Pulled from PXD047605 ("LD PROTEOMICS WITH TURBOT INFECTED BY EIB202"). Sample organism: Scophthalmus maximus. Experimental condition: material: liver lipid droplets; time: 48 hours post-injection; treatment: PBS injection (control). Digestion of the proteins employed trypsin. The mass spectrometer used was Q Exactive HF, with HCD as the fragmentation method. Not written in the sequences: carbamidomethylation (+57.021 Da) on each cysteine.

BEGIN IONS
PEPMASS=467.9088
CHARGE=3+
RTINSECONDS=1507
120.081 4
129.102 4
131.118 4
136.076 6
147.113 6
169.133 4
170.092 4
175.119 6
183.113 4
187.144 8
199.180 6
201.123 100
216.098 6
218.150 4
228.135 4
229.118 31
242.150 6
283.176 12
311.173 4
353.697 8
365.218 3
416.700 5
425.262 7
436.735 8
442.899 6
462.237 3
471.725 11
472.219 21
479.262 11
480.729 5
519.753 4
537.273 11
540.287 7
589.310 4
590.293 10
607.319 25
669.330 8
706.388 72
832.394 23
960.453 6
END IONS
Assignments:
* 175.119 = y1
* 425.262 = y3
* 540.287 = y4
* 669.330 = y5
* 832.394 = y6
* 416.700 = y6^2
* 960.453 = y7
* 480.729 = y7^2
* 537.273 = y8^2
* 216.098 = b3
* 471.725 = y7-H2O^2
* 472.219 = y7-NH3^2
* 311.173 = b4-H2O
* 462.237 = precursor-NH3^3
* 136.076 = Imm-Y
Likeliest peptide: GGTLIQYEDHLR
Reliability: almost certain
Modified residues: none
Elemental formula: C61H96N18O20
Calculated mass: 1400.7048 Da
Precursor error: -0.2 ppm
Explained intensity: 27%
Bonds covered: 8 of 11
Measured neutral mass: 1400.705 Da
Looks chimeric with: DIVQNFAK/2 at m/z 467.75, with y1 147.113, y2 218.150, b2 229.118, y3 365.218, y4 479.262, y5 607.319, y6 706.388